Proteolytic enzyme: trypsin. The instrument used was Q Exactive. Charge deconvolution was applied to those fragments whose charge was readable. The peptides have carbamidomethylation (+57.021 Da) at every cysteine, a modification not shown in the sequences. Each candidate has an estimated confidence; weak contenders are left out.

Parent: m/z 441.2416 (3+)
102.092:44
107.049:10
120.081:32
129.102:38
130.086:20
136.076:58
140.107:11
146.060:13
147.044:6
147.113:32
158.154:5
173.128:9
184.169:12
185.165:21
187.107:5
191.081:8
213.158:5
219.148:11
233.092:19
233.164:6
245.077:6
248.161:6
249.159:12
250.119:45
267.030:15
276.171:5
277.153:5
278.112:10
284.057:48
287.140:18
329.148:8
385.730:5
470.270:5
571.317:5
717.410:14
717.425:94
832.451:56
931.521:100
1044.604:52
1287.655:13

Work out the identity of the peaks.
m/z 147.113: y1
m/z 248.161: y2
m/z 717.425: y6
m/z 832.451: y7
m/z 931.521: y8
m/z 1044.604: y9
m/z 278.112: b2
m/z 129.102: y1-H2O
m/z 130.086: y1-NH3
m/z 250.119: a2
m/z 185.165: LV-CO internal
m/z 213.158: LV internal
m/z 249.159: YL-CO internal
m/z 277.153: YL internal
m/z 470.270: LREA internal
m/z 136.076: Y immonium

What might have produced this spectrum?
NYLVDLREATK
Probability correct: 99%

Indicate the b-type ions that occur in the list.
b2.

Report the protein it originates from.
Titin isoform X1 (ttn.2, A0AC58GHF7), residues 25009 to 25019.